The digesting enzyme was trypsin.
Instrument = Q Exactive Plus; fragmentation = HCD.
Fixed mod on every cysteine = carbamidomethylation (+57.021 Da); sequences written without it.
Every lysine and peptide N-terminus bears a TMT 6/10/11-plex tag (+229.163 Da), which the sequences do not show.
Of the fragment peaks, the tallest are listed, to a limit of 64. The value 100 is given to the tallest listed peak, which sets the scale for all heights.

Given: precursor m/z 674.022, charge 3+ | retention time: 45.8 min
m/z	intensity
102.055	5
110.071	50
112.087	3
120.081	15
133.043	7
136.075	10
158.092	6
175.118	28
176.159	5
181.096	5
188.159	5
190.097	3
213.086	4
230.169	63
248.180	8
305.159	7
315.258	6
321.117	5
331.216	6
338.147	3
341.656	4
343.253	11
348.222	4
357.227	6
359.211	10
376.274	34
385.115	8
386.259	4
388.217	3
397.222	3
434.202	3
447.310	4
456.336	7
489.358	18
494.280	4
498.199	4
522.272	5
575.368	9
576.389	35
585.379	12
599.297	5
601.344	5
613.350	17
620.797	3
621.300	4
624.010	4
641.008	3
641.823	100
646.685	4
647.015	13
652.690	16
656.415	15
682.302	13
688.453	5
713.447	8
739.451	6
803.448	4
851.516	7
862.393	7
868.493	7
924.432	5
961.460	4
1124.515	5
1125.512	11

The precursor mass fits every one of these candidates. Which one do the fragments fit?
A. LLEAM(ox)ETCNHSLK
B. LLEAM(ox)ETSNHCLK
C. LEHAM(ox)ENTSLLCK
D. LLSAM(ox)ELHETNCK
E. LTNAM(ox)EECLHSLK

(A)

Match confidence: 99%
Labelled peaks: 102.055 = immonium E | 110.071 = immonium H | 133.043 = immonium C(cam) | 230.169 = cleaved tag | 315.258 = a1 | 343.253 = b1 | 348.222 = y4-H2O²⁺ | 357.227 = y4²⁺ | 376.274 = y1 | 456.336 = b2 | 489.358 = y2 | 576.389 = y3 | 585.379 = b3 | 652.690 = precursor-CH4SO³⁺ | 656.415 = b4 | 713.447 = y4 | 739.451 = b5-CH4SO | 803.448 = b5 | 868.493 = b6-CH4SO